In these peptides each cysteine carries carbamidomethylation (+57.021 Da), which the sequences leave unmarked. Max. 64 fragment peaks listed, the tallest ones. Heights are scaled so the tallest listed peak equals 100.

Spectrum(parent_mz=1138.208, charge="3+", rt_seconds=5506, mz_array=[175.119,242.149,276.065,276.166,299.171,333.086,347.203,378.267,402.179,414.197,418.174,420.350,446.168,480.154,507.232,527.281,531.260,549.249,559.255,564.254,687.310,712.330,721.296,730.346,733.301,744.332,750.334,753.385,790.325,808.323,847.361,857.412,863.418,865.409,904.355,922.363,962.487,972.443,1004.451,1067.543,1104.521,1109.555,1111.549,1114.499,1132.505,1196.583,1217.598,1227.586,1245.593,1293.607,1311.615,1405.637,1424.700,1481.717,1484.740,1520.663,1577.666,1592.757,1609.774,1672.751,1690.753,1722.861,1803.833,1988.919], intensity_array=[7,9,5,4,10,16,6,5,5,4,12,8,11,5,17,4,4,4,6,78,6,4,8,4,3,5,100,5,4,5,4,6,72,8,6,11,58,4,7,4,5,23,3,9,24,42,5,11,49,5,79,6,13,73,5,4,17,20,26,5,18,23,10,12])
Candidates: {"AGICFGDSGGPLICDGIIQGIDSFVIWGCATR": "99%"}
Modified residues: only the fixed ones
Chemical formula: C149H230N40O46S3
Theoretical neutral mass: 3411.6050 Da
Cleavages seen: 24 of 31
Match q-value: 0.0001
Protein match: Myeloblastin (PRTN3, P24158)
Position in protein: 196-227
Species: Homo sapiens
Precursor neutral mass: 3411.602 Da
Order not shown by the fragments: A1-I3, G6-D7, P11-L12, C14-G16
Fragment assignments: 175.119 -> y1; 276.166 -> y2; 347.203 -> y3; 507.232 -> y4; 564.254 -> y5; 750.334 -> y6; 863.418 -> y7; 962.487 -> y8; 1109.555 -> y9; 1196.583 -> y10; 1311.615 -> y11; 1424.700 -> y12; 1481.717 -> y13; 1609.774 -> y14; 1722.861 -> y15; 242.149 -> b3; 402.179 -> b4; 549.249 -> b5; 721.296 -> b7; 808.323 -> b8; 922.363 -> b10; 1132.505 -> b12; 1245.593 -> b13; 1577.666 -> b16; 1690.753 -> b17; 1803.833 -> b18; 1988.919 -> b20; 733.301 -> y6-NH3; 1293.607 -> y11-H2O; 1592.757 -> y14-NH3; 904.355 -> b10-H2O; 1114.499 -> b12-H2O; 1227.586 -> b13-H2O; 1672.751 -> b17-H2O; 1217.598 -> a13; 276.065 -> internal CD; 299.171 -> internal IQG; 333.086 -> internal CDG; 414.197 -> internal QGID; 446.168 -> internal ICDG; 480.154 -> internal CFGD

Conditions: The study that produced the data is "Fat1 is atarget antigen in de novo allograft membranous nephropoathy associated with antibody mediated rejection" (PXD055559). Taxon: Homo sapiens. Sample details: material: kidney allograft glomeruli (laser-microdissected, FFPE). Peptides were generated by digestion with trypsin. Tandem mass spectra were obtained on Q Exactive.